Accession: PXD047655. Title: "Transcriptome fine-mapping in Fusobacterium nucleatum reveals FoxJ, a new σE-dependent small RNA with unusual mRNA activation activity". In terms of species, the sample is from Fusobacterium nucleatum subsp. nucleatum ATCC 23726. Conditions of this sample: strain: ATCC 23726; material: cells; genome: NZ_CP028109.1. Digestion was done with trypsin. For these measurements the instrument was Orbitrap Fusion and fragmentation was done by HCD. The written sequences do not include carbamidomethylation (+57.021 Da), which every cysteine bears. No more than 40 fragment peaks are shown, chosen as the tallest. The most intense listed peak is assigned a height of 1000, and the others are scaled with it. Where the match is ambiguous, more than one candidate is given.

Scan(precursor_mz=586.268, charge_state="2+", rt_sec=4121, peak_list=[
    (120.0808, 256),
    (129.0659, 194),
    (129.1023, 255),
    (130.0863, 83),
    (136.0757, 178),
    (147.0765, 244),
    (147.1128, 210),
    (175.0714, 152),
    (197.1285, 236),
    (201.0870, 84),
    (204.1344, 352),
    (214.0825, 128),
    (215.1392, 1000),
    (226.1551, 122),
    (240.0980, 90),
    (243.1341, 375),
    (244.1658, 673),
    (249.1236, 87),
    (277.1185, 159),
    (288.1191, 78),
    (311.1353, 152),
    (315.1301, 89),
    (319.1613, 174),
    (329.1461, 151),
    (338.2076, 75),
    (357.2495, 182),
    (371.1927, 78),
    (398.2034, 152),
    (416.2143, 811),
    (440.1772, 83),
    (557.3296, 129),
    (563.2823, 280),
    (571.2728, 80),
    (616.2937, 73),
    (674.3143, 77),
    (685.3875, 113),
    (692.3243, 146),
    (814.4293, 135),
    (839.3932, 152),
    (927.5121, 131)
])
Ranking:
1. SSGTFEFPN[+0.9840]GK, probability 99%
PTMs: deamidation on N9
Formula: C52H74N12O19
Calculated mass: 1170.5193 Da
Bonds covered: 8 of 10
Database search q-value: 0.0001
Precursor neutral mass: 1170.521 Da
Order not shown by the fragments: G3-T4
Ions assigned: 416.2143 is y4; 204.1344 is y2; 563.2823 is y5; 120.0808 is imm(F); 129.1023 is y1-18; 147.0765 is a2; 147.1128 is y1; 319.1613 is y3; 839.3932 is y7; 398.2034 is y4-18; 175.0714 is b2; 692.3243 is y6; 214.0825 is b3-18; 315.1301 is b4-18; 130.0863 is y1-17; 674.3143 is y6-18